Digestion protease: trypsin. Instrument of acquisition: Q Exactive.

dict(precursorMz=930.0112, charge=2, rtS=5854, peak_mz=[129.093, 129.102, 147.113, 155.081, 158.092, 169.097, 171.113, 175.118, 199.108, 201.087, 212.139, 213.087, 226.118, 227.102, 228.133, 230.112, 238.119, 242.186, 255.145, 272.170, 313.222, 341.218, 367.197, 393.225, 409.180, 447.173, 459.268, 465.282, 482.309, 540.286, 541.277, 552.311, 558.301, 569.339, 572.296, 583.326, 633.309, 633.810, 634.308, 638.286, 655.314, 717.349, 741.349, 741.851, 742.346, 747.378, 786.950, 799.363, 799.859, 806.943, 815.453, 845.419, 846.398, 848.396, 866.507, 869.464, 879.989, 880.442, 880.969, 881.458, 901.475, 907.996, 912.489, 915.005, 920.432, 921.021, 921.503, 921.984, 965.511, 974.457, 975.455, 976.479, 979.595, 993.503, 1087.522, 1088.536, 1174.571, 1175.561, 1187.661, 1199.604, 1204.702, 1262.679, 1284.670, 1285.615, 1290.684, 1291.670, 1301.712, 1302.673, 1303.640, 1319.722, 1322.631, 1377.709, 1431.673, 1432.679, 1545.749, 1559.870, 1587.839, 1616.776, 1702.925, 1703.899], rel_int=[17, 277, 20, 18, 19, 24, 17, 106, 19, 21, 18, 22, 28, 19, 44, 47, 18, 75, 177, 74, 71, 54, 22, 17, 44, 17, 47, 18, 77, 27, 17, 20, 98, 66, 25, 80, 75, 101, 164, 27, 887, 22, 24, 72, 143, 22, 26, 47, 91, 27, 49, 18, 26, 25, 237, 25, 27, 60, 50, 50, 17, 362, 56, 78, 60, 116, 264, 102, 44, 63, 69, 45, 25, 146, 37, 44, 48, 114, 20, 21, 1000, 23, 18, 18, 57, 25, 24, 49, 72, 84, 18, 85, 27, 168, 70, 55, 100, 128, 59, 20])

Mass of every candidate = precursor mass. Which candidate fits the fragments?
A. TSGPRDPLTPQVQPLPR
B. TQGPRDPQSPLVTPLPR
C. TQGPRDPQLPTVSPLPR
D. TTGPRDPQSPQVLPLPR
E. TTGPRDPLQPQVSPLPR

Result: C, TQGPRDPQLPTVSPLPR.

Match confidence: firm, 99%
Peaks accounted for: {"155.081": "int. GP", "158.092": "y1-NH3", "171.113": "int. PT-CO", "175.118": "y1", "199.108": "int. PT", "213.087": "b2-NH3", "226.118": "int. PQ", "230.112": "b2", "255.145": "y2-NH3", "272.170": "y2", "465.282": "y4-NH3", "482.309": "y4", "540.286": "b5", "552.311": "y5-NH3", "569.339": "y5", "638.286": "b6-NH3", "655.314": "b6", "786.950": "y14++", "806.943": "y15-NH3++", "815.453": "y15++", "866.507": "y8", "921.503": "prec-NH3++", "965.511": "a9", "976.479": "b9-NH3", "979.595": "y9", "993.503": "b9", "1174.571": "b11-NH3", "1187.661": "y11-NH3", "1204.702": "y11", "1262.679": "a12", "1290.684": "b12", "1301.712": "y12-H2O", "1319.722": "y12", "1377.709": "b13", "1587.839": "b15"}